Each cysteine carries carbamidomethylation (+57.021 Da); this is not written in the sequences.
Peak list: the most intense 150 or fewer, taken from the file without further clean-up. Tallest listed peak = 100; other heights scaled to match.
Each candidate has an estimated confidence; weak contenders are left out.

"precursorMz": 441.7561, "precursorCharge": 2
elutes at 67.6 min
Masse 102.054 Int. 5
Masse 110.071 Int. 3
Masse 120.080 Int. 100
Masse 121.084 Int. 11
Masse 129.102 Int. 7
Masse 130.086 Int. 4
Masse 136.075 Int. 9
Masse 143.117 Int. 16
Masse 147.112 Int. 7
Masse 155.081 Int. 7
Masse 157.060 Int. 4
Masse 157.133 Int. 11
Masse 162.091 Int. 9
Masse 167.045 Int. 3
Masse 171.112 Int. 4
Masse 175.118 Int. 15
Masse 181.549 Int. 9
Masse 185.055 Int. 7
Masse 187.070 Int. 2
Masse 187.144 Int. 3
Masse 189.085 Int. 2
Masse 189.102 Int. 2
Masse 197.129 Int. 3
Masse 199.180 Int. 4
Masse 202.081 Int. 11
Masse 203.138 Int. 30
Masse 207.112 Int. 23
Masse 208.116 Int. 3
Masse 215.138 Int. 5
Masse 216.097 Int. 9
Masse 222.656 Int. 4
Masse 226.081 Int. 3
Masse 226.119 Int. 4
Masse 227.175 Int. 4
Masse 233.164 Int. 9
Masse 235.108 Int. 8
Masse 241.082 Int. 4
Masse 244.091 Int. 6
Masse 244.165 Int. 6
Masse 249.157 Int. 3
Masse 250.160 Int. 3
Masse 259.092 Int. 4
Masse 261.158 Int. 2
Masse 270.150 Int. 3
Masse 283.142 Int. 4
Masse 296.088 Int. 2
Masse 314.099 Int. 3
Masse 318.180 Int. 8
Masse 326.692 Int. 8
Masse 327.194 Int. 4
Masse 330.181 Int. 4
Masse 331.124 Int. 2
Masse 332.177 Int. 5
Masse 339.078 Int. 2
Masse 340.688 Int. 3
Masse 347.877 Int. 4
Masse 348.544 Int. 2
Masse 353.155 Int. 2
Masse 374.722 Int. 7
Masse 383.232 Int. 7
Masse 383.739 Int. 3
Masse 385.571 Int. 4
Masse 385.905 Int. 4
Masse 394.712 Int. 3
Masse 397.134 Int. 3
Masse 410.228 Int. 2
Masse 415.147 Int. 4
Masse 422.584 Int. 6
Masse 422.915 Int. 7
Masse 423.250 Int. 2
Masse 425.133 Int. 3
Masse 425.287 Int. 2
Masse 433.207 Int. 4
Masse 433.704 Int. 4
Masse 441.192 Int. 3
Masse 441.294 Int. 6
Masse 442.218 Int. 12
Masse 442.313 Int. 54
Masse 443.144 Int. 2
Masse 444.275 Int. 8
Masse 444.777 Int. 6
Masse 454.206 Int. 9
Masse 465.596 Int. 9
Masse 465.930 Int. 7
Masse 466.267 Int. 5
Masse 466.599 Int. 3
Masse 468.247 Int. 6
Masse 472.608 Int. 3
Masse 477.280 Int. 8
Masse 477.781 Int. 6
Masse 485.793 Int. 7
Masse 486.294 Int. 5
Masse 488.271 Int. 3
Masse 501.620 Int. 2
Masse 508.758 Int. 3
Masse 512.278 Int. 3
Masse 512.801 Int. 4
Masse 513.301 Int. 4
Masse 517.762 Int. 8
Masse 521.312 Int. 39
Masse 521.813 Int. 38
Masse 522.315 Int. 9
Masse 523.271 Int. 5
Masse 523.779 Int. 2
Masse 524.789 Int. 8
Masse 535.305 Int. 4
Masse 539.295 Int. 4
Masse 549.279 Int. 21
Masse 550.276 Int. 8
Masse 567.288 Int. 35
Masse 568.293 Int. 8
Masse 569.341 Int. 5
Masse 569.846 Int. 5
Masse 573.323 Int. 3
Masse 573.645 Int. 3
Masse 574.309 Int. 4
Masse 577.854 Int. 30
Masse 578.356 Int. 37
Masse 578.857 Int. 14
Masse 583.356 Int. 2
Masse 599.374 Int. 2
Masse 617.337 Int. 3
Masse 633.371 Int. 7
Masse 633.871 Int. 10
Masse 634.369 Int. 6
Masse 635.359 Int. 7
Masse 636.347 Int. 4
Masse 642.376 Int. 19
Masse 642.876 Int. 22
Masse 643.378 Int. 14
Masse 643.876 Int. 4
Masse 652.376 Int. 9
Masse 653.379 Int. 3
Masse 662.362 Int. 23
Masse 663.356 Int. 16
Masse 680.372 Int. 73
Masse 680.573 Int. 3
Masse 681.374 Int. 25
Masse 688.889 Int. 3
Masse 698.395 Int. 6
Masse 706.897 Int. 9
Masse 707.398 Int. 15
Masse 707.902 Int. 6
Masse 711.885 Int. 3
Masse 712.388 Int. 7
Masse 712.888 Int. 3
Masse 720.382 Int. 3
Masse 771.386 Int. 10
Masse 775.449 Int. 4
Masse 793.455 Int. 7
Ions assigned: 110.071 -> Imm-H; 203.138 -> y(2); 216.097 -> b(2); 332.177 -> b(6)-NH3(2+); 340.688 -> b(6)(2+); 353.155 -> b(3); 454.206 -> b(4); 539.295 -> a(5); 549.279 -> b(5)-H2O; 567.288 -> b(5); 568.293 -> b(5) iso1; 652.376 -> a(6); 653.379 -> a(6) iso1; 662.362 -> b(6)-H2O; 680.372 -> b(6); 681.374 -> b(6) iso1; 775.449 -> b(7)-H2O; 793.455 -> b(7)
Best match: NTHTLLLA (0.90)
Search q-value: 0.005
Peptide ends: one end was not made by the enzyme
Order not fixed by the main ion series: N1-T2

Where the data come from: The sample was obtained from Mus musculus. Recorded for this sample: strain: immortalized bone-marrow-derived macrophages (iBMDM); material: cells; genotype: wild type; treatment: Pam3CSK4 priming then transfected Kdo2-lipid A (double stimulation); time: 6 h priming then 24 h transfection. Proteolysis: trypsin. MS instrument: LTQ Orbitrap Elite | fragmentation: HCD.